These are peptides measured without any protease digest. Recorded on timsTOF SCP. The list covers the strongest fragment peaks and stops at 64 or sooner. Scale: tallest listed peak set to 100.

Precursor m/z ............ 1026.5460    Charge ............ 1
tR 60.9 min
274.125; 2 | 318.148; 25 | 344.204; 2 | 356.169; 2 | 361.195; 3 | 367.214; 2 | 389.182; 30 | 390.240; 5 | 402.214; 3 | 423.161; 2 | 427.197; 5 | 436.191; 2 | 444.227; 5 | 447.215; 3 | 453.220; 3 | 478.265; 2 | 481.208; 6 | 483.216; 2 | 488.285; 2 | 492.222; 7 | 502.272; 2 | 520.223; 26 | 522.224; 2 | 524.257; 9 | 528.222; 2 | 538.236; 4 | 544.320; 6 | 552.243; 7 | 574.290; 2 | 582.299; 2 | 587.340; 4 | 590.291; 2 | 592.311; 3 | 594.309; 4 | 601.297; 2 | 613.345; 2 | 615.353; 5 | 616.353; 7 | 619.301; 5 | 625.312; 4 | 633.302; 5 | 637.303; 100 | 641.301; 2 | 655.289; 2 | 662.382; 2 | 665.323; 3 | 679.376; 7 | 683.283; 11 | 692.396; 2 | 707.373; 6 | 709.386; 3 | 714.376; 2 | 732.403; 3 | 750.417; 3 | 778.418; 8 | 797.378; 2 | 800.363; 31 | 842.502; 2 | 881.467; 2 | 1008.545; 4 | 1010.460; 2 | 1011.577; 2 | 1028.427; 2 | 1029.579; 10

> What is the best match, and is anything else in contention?
1. LLYPGYAMV (very high, 99%)

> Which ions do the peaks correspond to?
ion	m/z
y4+	483.216
y6+	637.303
y7+	800.363
b3+	390.240
b5+	544.320
b6+	707.373
b7+	778.418
a6+	679.376
a7+	750.417
precursor-H2O+	1008.545
internal YPG	318.148
internal PGYA	389.182
internal YPGY	481.208
internal PGYAM	520.223

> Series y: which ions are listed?
y4, y6 and y7.